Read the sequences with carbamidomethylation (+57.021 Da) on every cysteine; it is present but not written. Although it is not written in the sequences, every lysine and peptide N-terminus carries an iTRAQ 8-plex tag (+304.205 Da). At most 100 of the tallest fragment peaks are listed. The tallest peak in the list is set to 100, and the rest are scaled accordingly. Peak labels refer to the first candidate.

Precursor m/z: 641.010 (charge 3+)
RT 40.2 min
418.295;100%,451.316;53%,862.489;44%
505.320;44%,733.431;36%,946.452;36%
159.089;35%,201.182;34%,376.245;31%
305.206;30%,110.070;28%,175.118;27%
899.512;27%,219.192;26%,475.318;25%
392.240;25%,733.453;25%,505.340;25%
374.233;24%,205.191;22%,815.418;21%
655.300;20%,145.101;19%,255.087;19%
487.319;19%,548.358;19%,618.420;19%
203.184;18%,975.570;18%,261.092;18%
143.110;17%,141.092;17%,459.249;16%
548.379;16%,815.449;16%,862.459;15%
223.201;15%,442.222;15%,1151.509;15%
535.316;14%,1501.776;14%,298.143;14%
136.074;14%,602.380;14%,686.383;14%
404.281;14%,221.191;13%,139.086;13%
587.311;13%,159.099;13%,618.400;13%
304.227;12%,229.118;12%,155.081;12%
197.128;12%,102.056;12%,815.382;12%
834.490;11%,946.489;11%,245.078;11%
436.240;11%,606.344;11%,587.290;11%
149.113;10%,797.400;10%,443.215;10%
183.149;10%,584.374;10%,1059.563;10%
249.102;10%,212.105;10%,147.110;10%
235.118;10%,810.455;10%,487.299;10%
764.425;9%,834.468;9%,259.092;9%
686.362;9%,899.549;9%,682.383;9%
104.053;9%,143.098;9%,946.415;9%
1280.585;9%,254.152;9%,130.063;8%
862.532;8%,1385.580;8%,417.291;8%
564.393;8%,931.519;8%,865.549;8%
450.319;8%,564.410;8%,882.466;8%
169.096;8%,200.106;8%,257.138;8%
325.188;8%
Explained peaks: 175.118: y1 +R, 459.249: y3 +HF, 587.311: y4 +Q, 686.383: y5 +V, 815.418: y6 +E, 946.452: y7 +M, 392.240: b1 +S, 505.320: b2 +L, 618.420: b3 +L, 733.431: b4 +D, 862.489: b5 +E, 975.570: b6 +L, 442.222: y3-NH3, 797.400: y6-H2O, 487.319: b2-H2O, 834.490: a5, 102.056: imm(E), 104.053: imm(M), 110.070: imm(H)
What it could be:
1. SLLDELMEVQHFR (confidence 0.99)
Molecular formula: C78[13C]7H137N22[15N]O25S; Matched intensity: 25%; Backbone bonds with an ion: 11 of 12; From protein: O-acyltransferase (SOAT2, A0ABI8AN45); Protein positions: 107-119; Taxon: Felis catus; Neutral mass: 1920.008 Da

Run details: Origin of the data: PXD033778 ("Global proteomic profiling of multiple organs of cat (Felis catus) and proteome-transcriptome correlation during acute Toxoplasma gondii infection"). The sample was sourced from Felis catus. Conditions of this sample: time: 7 days post-infection. The digest was prepared with trypsin. Note that the instrument was TripleTOF 5600.